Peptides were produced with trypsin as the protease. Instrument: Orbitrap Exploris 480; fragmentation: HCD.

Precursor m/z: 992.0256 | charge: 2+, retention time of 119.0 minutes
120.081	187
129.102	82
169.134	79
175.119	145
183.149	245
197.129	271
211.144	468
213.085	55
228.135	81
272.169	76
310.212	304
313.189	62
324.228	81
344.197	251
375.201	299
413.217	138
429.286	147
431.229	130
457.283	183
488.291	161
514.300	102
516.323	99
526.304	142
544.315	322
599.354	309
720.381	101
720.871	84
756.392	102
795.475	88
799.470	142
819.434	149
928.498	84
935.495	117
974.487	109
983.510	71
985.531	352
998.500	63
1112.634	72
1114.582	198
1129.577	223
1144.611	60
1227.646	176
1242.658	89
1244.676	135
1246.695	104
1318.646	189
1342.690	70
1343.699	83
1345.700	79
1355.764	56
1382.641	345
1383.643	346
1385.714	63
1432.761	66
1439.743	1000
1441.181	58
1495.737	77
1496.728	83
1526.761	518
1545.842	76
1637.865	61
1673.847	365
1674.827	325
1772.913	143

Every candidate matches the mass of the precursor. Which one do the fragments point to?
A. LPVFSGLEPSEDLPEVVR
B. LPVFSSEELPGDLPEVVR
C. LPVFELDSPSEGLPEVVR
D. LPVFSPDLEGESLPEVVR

Choice D, LPVFSPDLEGESLPEVVR.

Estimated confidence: 99%
Labelled peaks: 175.119 -> y(1), 599.354 -> y(5), 799.470 -> y(7), 928.498 -> y(8), 985.531 -> y(9), 1114.582 -> y(10), 1227.646 -> y(11), 1342.690 -> y(12), 1439.743 -> y(13), 720.381 -> y(13)^2, 1526.761 -> y(14), 1673.847 -> y(15), 1772.913 -> y(16), 935.495 -> y(17)^2, 211.144 -> b(2), 310.212 -> b(3), 457.283 -> b(4), 544.315 -> b(5), 756.392 -> b(7), 998.500 -> b(9), 526.304 -> b(5)-H2O, 183.149 -> a(2), 429.286 -> a(4), 516.323 -> a(5), 983.510 -> p-NH3^2, 169.134 -> internal PV-CO, 197.129 -> internal PV, 213.085 -> internal PD, 344.197 -> internal PVF, 431.229 -> internal PVFS, 120.081 -> immonium F, 1343.699 -> y(12) iso1